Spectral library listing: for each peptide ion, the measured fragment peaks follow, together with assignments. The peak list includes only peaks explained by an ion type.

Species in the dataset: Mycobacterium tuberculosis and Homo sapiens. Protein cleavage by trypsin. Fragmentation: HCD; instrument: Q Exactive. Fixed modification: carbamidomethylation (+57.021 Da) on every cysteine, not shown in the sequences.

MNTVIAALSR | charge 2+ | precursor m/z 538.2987
104.053 41 imm M
173.128 12 TV-CO internal
175.119 16 y1
183.113 5 TV-H2O internal
198.088 5 NT-H2O internal
201.123 6 TV internal
216.099 6 NT internal
218.094 3 a2
229.064 6 b2-NH3
245.125 5 y2-NH3
246.090 42 b2
256.166 6 IAA internal
329.126 35 b3-H2O
347.139 25 b3
358.208 4 y3-NH3
375.234 5 y3
428.194 7 b4-H2O
446.270 19 y4
517.310 64 y5
630.391 100 y6
729.460 30 y7
830.506 40 y8
944.544 14 y9
Match confidence: firm

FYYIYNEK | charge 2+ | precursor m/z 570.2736
102.055 2 imm E
120.081 92 imm F
129.102 24 y1-H2O
130.086 5 y1-NH3
136.076 100 imm Y
147.113 8 y1
244.093 3 NE internal
249.159 19 YI-CO internal
258.145 8 y2-H2O
276.155 6 y2
277.154 14 YI internal
278.114 7 YN internal
283.144 43 a2
299.139 4 YY-CO internal
311.138 10 b2
327.133 3 YY internal
373.171 7 y3-NH3
390.198 13 y3
407.154 5 YNE internal
440.215 2 YYI internal
536.235 4 y4-NH3
553.262 21 y4
666.346 9 y5
829.409 15 y6
Match confidence: firm